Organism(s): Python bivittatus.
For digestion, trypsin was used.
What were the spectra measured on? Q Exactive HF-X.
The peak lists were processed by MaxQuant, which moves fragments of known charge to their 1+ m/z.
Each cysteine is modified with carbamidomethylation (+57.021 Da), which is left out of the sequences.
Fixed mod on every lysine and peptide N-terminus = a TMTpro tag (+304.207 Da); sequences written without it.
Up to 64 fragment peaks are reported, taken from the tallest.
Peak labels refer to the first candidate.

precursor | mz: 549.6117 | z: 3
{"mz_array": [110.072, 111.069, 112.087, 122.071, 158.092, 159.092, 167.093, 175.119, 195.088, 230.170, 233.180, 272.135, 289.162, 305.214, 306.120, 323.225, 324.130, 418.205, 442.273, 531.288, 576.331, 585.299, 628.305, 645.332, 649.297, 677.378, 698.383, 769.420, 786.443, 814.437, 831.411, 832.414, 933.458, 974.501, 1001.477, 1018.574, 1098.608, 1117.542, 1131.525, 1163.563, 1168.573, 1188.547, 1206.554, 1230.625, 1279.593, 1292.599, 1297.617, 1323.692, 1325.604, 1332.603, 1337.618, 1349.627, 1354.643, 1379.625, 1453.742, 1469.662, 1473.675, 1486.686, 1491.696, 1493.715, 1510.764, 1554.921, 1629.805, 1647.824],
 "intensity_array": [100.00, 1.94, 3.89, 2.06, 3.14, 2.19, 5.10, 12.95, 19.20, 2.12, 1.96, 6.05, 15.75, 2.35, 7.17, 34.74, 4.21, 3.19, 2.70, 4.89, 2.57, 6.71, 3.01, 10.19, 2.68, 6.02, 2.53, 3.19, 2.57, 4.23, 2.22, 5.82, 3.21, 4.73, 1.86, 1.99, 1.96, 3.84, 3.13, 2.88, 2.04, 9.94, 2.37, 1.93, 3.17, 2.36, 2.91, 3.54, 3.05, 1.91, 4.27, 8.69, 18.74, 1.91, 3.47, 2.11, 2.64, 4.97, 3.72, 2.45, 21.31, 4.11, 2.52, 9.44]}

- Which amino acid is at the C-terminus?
  Residue: arginine (R).

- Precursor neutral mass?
  It is 1645.813 Da, since (m/z − 1.00728) × 3 gives that value.

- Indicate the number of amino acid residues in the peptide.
  Number of residues: 11.

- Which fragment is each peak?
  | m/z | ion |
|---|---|
| 110.07 | imm(H) |
| 289.16 | y2 |
| 175.12 | y1 |
| 645.33 | y5 |
| 272.14 | y2-17 |
| 531.29 | y4 |
| 112.09 | imm(R-17) |
| 418.21 | y3 |
| 158.09 | y1-17 |
| 628.31 | y5-17 |
| 442.27 | b1 |
| 305.21 | cleaved tag |
| 831.41 | y6 |
| 159.09 | imm(W) |
| 1001.48 | y8-18 |

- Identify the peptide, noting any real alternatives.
  HGESTWNLENR (confidence 99%)

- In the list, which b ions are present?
  b1.

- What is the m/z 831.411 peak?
  m/z 831.411 represents y6, namely the last 6 residues (WNLENR), charge 1+.